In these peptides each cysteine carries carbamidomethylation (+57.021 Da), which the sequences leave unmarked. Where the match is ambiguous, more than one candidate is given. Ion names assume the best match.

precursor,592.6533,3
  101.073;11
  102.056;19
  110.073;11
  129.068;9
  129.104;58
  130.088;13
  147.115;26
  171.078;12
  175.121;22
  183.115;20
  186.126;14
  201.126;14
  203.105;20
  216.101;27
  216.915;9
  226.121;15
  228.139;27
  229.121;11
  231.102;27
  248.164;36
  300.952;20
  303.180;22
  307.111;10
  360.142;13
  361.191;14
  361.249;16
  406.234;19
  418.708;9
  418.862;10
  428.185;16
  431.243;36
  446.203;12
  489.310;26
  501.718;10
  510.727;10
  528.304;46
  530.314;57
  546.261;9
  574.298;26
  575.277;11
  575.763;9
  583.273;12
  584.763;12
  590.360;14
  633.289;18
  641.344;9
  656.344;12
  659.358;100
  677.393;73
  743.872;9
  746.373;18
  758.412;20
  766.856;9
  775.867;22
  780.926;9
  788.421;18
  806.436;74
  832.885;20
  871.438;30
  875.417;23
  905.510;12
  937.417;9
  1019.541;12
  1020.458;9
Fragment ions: y1 = 147.12; y2 = 248.16; y3 = 361.25; y5 = 489.31; y6 = 590.36; y7 = 677.39; y8 = 806.44; y9 = 905.51; y15(2+) = 780.93; b2 = 216.10; b6 = 656.34; b8 = 871.44; y1-H2O = 129.10; y1-NH3 = 130.09; y8-H2O = 788.42; Imm-E = 102.06
Call: TNKPNTTNVESTGAITK
Estimated confidence: 99%
Mods: none | Formula: C73H126N22O29 | Monoisotopic mass: 1774.9061 Da | Precursor error: +18.0 ppm | Explained intensity: 34% | Bond coverage: 10 of 16 | Residues whose order the peaks leave open: T1-N2, K3-T6, T7-N8, G13-A14

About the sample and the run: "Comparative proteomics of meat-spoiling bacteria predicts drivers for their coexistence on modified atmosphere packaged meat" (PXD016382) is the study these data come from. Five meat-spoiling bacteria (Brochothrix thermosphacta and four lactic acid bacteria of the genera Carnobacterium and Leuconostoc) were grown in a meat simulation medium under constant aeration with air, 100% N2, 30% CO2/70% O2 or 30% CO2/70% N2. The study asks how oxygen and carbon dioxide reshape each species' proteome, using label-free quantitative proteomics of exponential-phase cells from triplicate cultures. The proteins were cleaved with trypsin. Fragmentation by HCD; spectra measured on Q Exactive HF-X.